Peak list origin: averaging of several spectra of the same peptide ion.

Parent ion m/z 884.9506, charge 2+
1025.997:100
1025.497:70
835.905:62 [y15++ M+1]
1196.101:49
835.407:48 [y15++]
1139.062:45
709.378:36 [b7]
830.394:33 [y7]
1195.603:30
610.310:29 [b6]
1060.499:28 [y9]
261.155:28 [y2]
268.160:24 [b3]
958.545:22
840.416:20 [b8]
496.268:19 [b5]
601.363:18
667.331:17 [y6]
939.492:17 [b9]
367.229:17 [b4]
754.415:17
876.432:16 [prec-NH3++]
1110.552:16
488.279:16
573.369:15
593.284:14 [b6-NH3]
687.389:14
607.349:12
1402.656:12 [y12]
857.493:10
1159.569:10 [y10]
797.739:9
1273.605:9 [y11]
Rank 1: VPAVENVMVYFATSNK (confidence 0.99)
PTMs: none; Calculated monoisotopic mass: 1767.8866 Da; Intensity explained: 50%; Order not shown by the fragments: P2-A3, F11-S14, N15-K16

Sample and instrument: The sample originates from Zea mays. Peptides were fragmented with CID.